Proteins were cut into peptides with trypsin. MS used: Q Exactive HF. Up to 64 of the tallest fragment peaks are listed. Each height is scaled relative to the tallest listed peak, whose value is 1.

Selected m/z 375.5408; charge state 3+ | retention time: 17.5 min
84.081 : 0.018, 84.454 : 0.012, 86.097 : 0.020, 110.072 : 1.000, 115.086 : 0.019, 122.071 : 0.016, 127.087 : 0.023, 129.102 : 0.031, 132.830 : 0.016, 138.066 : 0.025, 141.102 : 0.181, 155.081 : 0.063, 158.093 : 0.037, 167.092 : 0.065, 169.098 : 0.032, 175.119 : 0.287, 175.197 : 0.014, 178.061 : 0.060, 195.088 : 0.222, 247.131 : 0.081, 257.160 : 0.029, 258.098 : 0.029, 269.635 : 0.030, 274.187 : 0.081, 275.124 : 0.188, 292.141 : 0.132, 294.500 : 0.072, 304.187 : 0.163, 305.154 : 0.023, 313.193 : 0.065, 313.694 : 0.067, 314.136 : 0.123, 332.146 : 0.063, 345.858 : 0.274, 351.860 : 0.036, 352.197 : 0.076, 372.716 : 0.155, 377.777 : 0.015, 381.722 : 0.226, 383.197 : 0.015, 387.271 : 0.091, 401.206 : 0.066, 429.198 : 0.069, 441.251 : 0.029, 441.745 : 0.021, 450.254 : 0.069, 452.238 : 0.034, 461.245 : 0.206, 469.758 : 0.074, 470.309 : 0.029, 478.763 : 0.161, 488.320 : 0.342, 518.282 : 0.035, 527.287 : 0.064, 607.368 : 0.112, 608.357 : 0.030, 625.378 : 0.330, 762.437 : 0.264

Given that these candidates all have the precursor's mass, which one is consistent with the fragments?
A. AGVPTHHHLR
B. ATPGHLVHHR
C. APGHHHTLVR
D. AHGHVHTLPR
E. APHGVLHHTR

Candidate C. Tally of matched b and y ions: 2 for A, 2 for B, 12 for C, 2 for D and 6 for E.

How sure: confident
Fragment assignments:
Imm-L/I 86.10
Imm-H 110.07
int PG-CO 127.09
a2+ 141.10
int PG 155.08
y1-NH3+ 158.09
int GH-CO 167.09
b2+ 169.10
y1+ 175.12
int GH 195.09
int HH-CO 247.13
y2-NH3+ 257.16
y2+ 274.19
int HH 275.12
int PGH 292.14
y5-H2O++ 304.19
y5++ 313.19
int GHH 332.15
y9+++ 351.86
int HTL 352.20
y6-H2O++ 372.72
y6++ 381.72
y3+ 387.27
int PGHH 429.20
y7-H2O++ 441.25
y7++ 450.25
y8-H2O++ 469.76
y4-H2O+ 470.31
y8++ 478.76
y4+ 488.32
y9-H2O++ 518.28
y9++ 527.29
y5-H2O+ 607.37
y5-NH3+ 608.36
y5+ 625.38
y6+ 762.44